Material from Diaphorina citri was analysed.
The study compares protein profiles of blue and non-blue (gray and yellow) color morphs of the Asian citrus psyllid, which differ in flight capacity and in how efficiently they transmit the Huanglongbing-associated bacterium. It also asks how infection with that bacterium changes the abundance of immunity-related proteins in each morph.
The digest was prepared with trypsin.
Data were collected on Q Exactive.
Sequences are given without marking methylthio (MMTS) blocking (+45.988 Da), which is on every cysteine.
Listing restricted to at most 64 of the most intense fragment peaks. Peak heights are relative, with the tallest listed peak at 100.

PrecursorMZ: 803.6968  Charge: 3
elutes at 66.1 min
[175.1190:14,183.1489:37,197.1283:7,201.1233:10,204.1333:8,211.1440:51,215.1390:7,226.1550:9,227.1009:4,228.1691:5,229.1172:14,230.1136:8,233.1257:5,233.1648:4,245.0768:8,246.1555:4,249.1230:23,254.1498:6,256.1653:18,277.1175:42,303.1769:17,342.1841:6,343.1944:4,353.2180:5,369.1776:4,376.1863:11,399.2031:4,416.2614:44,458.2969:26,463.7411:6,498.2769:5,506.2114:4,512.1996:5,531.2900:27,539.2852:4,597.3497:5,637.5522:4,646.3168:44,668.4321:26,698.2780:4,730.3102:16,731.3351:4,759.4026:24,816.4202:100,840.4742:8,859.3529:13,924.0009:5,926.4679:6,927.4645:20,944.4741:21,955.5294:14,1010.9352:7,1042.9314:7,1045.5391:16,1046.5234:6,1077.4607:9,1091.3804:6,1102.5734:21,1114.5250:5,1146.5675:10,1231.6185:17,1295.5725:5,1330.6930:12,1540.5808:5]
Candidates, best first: {"GVVPLMGSEDECTTQGLDDLGAR": "near certain, 99%"}
Modifications: only the fixed ones
Elemental formula: C97H161N27O38S3
Matched intensity: 61%
Bonds covered: 15 of 22
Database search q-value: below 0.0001
Taxon: Diaphorina citri
Order not fixed by the main ion series: G1-V3, L5-M6, G7-E11
What each peak is: 175.1190 y1; 183.1489 int(PL-28); 197.1283 int(VP); 201.1233 int(LD-28); 211.1440 int(PL); 228.1691 a3; 229.1172 int(LD); 230.1136 int(TQ); 245.0768 int(ED); 246.1555 y2; 256.1653 b3; 303.1769 y3; 342.1841 int(PLM); 353.2180 b4; 399.2031 int(PLMG); 416.2614 y4; 463.7411 y9-18^2; 531.2900 y5; 597.3497 b6; 646.3168 y6; 759.4026 y7; 816.4202 y8; 926.4679 y9-18; 927.4645 y9-17; 944.4741 y9; 1045.5391 y10; 1077.4607 y20^2; 1146.5675 y11; 1295.5725 y12
Looks chimeric with: FEVEFDGDPLPTIK (2+, m/z 803.90): 277.1175 b2; 376.1863 b3; 458.2969 y4; 668.4321 y6; 1102.5734 y10; 1231.6185 y11; 1330.6930 y12